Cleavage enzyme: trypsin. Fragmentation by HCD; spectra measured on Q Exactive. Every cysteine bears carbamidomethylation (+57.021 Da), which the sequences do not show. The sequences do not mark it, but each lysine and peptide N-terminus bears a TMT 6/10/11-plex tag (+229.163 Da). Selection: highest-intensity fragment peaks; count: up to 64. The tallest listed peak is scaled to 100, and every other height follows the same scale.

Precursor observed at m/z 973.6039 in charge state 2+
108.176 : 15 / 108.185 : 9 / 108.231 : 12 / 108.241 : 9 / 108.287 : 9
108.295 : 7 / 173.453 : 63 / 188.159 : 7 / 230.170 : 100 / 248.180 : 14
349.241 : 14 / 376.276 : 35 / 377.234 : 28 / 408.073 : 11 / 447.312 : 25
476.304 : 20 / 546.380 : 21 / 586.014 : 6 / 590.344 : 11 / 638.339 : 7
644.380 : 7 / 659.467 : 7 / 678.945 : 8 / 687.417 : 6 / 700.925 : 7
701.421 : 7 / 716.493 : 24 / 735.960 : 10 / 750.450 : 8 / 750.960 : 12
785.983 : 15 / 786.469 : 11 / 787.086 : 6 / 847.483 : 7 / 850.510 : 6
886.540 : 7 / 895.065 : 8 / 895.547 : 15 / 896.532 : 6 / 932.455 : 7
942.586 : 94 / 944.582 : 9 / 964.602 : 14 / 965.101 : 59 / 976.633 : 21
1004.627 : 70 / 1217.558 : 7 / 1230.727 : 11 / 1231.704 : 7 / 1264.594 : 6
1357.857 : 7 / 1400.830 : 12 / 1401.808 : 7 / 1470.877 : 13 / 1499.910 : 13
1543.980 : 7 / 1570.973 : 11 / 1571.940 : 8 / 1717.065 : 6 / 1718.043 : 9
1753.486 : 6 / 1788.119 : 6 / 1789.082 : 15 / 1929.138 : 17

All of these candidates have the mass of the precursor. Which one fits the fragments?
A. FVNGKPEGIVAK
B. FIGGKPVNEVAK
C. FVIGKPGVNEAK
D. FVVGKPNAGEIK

A
Matching the b and y ions to the spectrum gives 20 for A, 9 for B, 9 for C and 6 for D.

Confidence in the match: 99%
Identified fragments: intact tag (230.17), y7 (942.59), b5 (1004.63), prec-NH3 2+ (965.10), y1 (376.28), b1 (377.23), y2 (447.31), y5 (716.49), a5 (976.63), y3 (546.38), b2 (476.30), b11 2+ (785.98), prec-H2O 2+ (964.60), a1 (349.24), y10 (1470.88), b10 (1499.91), b9 (1400.83), b7 (1230.73), b3 (590.34), y10 2+ (735.96), b10 2+ (750.45), y9 2+ (678.95), b9 2+ isotope (701.42), y4 (659.47), b9 2+ (700.93), b8 2+ (644.38)